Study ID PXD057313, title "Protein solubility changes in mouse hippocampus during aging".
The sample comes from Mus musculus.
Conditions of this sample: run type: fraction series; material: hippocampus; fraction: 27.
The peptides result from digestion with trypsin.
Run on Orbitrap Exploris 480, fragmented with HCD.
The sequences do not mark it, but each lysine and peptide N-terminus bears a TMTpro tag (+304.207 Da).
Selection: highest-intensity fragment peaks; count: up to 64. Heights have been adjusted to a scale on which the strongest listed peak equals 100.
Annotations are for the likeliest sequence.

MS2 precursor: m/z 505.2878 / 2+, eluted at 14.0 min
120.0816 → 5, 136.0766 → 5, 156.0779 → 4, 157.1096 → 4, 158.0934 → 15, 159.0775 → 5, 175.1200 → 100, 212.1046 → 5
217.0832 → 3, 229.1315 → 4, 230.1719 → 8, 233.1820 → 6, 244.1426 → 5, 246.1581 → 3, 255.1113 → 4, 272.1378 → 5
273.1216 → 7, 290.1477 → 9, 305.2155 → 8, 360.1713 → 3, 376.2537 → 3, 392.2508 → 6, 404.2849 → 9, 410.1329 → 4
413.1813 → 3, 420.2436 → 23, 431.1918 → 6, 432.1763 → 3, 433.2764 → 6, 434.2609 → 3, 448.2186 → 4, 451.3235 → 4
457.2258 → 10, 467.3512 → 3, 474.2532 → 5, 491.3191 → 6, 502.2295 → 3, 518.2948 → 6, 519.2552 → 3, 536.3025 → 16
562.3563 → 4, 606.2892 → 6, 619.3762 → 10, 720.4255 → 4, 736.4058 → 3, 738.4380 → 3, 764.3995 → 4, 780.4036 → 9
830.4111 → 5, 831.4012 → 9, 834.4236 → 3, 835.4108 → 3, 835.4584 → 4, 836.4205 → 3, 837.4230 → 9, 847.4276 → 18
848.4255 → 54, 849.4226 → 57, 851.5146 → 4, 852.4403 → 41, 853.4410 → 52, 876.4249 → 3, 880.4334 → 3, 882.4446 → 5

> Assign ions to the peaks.
  175.1200 y1 +R
  290.1477 y2 +D
  448.2186 y4 +GT
  519.2552 y5 +A
  606.2892 y6 +S
  404.2849 b1 +V
  491.3191 b2 +S
  562.3563 b3 +A
  619.3762 b4 +G
  720.4255 b5 +T
  835.4584 b6 +D
  157.1096 y1-H2O
  158.0934 y1-NH3
  272.1378 y2-H2O
  273.1216 y2-NH3
  431.1918 y4-NH3
  502.2295 y5-NH3
  305.2155 whole tag

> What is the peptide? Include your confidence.
- VSAGTDR (99%)

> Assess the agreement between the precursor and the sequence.
With a calculated m/z of 505.2835, the error comes to +8.5 ppm.

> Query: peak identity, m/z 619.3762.
The peak at m/z 619.3762 is assigned to b4, which represents the first 4 residues (VSAG), charge 1+.

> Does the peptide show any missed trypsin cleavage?
The peptide contains none.

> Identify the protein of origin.
Cotranscriptional regulator ARB2A (Arb2a, Q3TNH5), residues 368 to 374.